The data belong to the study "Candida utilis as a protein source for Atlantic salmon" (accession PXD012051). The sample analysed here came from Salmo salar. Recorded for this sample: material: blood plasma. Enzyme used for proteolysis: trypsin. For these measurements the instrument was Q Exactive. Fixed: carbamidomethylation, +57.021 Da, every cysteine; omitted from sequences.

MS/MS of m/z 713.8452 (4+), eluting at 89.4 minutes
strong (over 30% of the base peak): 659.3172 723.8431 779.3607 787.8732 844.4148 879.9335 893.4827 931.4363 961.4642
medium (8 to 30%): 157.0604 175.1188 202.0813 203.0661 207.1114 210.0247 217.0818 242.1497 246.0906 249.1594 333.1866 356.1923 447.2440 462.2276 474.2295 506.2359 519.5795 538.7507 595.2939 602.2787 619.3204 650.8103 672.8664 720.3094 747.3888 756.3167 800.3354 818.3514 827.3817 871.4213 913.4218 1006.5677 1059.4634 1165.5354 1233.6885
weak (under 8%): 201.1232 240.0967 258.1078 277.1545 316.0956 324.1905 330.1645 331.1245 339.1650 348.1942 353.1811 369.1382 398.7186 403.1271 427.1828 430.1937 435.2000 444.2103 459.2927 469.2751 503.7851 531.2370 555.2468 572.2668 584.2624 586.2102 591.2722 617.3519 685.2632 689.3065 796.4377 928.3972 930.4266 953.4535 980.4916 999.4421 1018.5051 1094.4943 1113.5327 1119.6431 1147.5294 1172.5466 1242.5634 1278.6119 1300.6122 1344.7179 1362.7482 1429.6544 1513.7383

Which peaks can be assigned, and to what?
y1 (175.1188), y3 (333.1866), y4 (462.2276), y5 (591.2722), y6 (720.3094), y8^2 (474.2295), y9^2 (538.7507), y10^2 (595.2939), y11^2 (659.3172), y12^2 (723.8431), y13^2 (787.8732), y14^2 (844.4148), y15^2 (879.9335), y16^2 (961.4642), b4 (430.1937), b5 (531.2370), b6 (602.2787), b7 (689.3065), b8 (818.3514), b9 (931.4363), b10 (1094.4943), b11 (1165.5354), b12 (1278.6119), b17^2 (953.4535), y8-NH3 (930.4266), y9-NH3 (1059.4634), y10-NH3 (1172.5466), y11-NH3 (1300.6122), y11-NH3^2 (650.8103), y12-NH3 (1429.6544), y13-NH3^2 (779.3607), y15-NH3^2 (871.4213), b6-H2O (584.2624), b8-H2O (800.3354), b9-H2O (913.4218), b11-H2O (1147.5294), int SE (217.0818), int QE-H2O (240.0967), int LQ (242.1497), int IY-CO (249.1594), int QE (258.1078), int IY (277.1545), int SEI (330.1645)

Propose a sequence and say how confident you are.
GKDETASEIYALQEQLEAREEESAR
Est. probability: 0.99

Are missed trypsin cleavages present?
The peptide has 2, after K2 and R19.

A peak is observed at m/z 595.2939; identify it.
That's y10^2 at m/z 595.2939, in other words the last 10 residues (LEAREEESAR), charge 2+.

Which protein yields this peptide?
Leucine-rich repeat-containing protein DDB_G0290503 isoform X1 (LOC106569441, A0ABM3CUI0), residues 1370 to 1394.

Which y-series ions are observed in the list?
y1, y3, y4, y5, y6, y8, y9, y10, y11, y12, y13, y14, y15 and y16.